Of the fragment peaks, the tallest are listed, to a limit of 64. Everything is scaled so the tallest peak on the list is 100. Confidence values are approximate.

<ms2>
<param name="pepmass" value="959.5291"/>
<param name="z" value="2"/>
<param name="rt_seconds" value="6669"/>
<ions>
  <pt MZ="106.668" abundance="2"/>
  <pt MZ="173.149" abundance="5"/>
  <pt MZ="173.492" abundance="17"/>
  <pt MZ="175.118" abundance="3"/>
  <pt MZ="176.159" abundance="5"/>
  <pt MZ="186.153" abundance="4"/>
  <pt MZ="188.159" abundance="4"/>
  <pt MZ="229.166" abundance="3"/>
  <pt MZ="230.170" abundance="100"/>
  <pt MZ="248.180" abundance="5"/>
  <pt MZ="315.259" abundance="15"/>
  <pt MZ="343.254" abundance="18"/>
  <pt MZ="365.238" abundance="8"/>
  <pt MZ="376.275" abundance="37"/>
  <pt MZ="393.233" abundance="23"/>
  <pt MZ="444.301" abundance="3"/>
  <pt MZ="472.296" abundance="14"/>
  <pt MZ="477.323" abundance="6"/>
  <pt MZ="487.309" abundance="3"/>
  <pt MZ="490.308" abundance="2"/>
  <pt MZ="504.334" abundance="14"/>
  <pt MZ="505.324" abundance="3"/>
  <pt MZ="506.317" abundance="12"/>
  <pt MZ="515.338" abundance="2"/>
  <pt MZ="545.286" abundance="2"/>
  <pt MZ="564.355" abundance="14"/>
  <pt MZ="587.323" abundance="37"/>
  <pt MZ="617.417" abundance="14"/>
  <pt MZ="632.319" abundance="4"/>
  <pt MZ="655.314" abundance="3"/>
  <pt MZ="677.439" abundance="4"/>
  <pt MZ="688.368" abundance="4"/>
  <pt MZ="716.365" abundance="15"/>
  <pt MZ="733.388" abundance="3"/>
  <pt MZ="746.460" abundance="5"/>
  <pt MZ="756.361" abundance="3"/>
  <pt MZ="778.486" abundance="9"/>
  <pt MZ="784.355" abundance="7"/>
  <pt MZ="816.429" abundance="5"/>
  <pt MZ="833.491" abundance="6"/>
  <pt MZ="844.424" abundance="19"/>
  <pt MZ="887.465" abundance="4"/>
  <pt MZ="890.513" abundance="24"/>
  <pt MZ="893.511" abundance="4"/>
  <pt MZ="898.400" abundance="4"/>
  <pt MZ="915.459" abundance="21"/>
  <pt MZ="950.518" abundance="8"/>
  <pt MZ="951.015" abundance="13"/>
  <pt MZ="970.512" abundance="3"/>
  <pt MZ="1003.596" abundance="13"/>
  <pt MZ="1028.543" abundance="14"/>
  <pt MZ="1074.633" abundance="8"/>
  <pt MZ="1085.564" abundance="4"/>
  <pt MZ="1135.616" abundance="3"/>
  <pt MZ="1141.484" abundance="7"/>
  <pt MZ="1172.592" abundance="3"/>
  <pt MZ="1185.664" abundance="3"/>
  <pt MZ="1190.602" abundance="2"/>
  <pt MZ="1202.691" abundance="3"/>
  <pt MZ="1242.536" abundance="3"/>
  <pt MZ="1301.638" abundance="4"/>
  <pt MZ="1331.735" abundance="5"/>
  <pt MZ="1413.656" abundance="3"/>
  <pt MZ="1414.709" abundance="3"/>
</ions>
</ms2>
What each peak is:
376.275: y1
504.334: y2
617.417: y3
746.460: y4
833.491: y5
890.513: y6
1003.596: y7
1074.633: y8
1202.691: y9
1331.735: y10
343.254: b1
472.296: b2
587.323: b3
716.365: b4
844.424: b5
915.459: b6
1028.543: b7
1085.564: b8
1172.592: b9
1301.638: b10
487.309: y2-17
1185.664: y9-17
315.259: a1
444.301: a2
688.368: a4
816.429: a5
887.465: a6
950.518: p-18^2
951.015: p-17^2
230.170: whole tag
Ranking: {"(+229.16)-IEDEQALGSQ(+0.98)LQK(+229.16)": "99%"}
Theoretical neutral mass: 1917.0461 Da
Error: -1.3 ppm
Bonds covered: 12 of 12
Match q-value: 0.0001
Observed mass: 1917.044 Da
Residues whose order the peaks leave open: none

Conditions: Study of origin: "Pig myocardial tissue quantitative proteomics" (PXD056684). The sample analysed here came from Sus scrofa domesticus. Peptides were produced with trypsin as the protease. Precursors were fragmented using HCD; instrument: Orbitrap Fusion.